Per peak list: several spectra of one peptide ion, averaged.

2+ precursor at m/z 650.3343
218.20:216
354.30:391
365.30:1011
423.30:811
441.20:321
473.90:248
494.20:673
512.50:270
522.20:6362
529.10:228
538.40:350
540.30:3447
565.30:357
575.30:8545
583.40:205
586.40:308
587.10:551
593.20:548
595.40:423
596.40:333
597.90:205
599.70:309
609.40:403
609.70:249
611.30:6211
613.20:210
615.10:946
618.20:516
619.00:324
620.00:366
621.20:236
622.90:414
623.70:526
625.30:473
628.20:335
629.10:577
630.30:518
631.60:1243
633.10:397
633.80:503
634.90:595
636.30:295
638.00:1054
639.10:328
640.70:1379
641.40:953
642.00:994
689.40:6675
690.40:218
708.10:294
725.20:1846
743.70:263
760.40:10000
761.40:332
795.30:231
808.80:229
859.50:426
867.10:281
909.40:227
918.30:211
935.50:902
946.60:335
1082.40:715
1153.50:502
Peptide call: E[Glu->pyro-Glu]LESVANPIM[Oxidation]AK
P(correct): 99%
Mods: cyclisation to pyroglutamate on E1 and oxidation on M10
Calculated mass: 1298.6540 Da
Backbone bonds with an ion: 9 of 11
Protein's organism: Schizosaccharomyces pombe
Residues whose order the peaks leave open: E1-L2, P8-I9
Fragment annotation: {"218.20": "y2", "365.30": "y3", "575.30": "y5", "689.40": "y6", "760.40": "y7", "859.50": "y8", "946.60": "y9", "473.90": "y9^2", "538.40": "y10^2", "354.30": "b3", "441.20": "b4", "540.30": "b5", "611.30": "b6", "725.20": "b7", "935.50": "b9", "1153.50": "b11", "423.30": "b4-18", "522.20": "b5-18", "593.20": "b6-18", "641.40": "precursor-18^2", "690.40": "y6 M+1", "761.40": "y7 M+1"}

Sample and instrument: The sample was prepared from Schizosaccharomyces pombe. Fragmentation = CID. Fragments were measured at unit resolution, so match them within 0.5 m/z.